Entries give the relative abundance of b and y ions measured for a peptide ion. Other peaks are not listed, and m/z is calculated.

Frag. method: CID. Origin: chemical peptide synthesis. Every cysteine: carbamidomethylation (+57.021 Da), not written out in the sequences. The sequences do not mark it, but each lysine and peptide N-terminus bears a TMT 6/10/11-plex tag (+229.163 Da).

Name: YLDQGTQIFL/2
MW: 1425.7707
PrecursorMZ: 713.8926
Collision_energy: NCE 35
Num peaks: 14
279.170 400 y2
392.254 86 y3
393.234 29 b1
506.318 86 b2
520.313 86 y4
621.345 86 b3
678.382 57 y6
749.403 86 b4
806.425 57 b5
907.472 114 b6
921.468 57 y8
1034.552 57 y9
1035.531 400 b7
1148.615 999 b8

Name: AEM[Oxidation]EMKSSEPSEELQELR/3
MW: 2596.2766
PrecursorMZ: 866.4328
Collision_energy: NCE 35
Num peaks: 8
288.203 250 y2
658.388 250 y5
749.370 999 b9(2+)
946.485 250 y14(2+)
970.455 250 b13(2+)
1100.558 999 y9
1155.548 749 b16(2+)
1212.090 250 b17(2+)

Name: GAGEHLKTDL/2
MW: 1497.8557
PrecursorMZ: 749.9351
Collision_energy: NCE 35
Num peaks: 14
287.192 10 b1
358.229 20 b2
415.250 20 b3
544.293 90 b4
576.351 110 b7(2+)
626.874 30 b8(2+)
681.352 60 b5
684.388 999 b9(2+)
705.434 70 y4
794.436 50 b6
818.518 50 y5
955.577 80 y6
1141.641 20 y8
1212.679 30 y9

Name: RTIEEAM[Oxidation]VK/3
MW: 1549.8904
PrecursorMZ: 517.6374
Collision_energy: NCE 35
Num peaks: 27
193.639 30 b1(2+)
238.176 20 y2(2+)
244.163 80 b2(2+)
300.705 40 b3(2+)
311.693 60 y3(2+)
347.212 40 y4(2+)
365.226 619 b4(2+)
376.276 709 y1
386.271 60 b1
429.748 999 b5(2+)
465.266 599 b6(2+)
475.344 649 y2
476.255 200 y6(2+)
487.319 110 b2
532.797 20 y7(2+)
538.784 400 b7(2+)
583.320 130 y8(2+)
588.318 170 b8(2+)
600.403 40 b3
622.380 140 y3
693.417 160 y4
729.446 50 b4
822.459 80 y5
858.488 80 b5
929.525 90 b6
1064.586 20 y7
1076.561 10 b7

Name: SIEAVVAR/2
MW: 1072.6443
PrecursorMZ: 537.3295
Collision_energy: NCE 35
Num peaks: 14
175.119 280 y1
246.156 40 y2
317.202 240 b1
345.224 60 y3
430.286 190 b2
444.293 60 y4
515.330 759 y5
559.329 500 b3
630.366 549 b4
644.373 240 y6
729.434 999 b5
757.457 260 y7
828.503 639 b6
899.540 460 b7

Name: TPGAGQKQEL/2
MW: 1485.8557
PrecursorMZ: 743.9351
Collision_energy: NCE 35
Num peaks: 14
331.218 320 b1
485.292 30 b3
501.793 10 y7(2+)
549.837 80 b7(2+)
556.329 60 b4
578.830 410 y9(2+)
613.351 150 b5
678.388 549 b9(2+)
746.461 10 y4
874.520 20 y5
931.541 90 y6
1002.578 40 y7
1059.600 50 y8
1156.652 999 y9

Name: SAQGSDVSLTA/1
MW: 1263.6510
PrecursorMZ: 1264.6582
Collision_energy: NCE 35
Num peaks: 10
388.239 43 b2
516.298 159 b3
573.319 58 b4
660.351 72 b5
775.378 999 b6
874.447 333 b7
877.426 29 y9
961.479 275 b8
1074.563 145 b9
1175.611 58 b10

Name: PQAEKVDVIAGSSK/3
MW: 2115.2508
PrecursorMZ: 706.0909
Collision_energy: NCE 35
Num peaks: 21
376.276 70 y1
463.308 90 y2
506.813 160 b5(2+)
550.340 110 y3
556.347 90 b6(2+)
607.361 460 y4
613.861 999 b7(2+)
655.361 10 b4
663.395 519 b8(2+)
678.398 430 y5
719.937 320 b9(2+)
755.456 649 b10(2+)
783.966 190 b11(2+)
791.482 170 y6
827.482 120 b12(2+)
870.998 70 b13(2+)
890.551 80 y7
1005.578 40 y8
1104.646 10 y9
1226.714 10 b7
1325.783 10 b8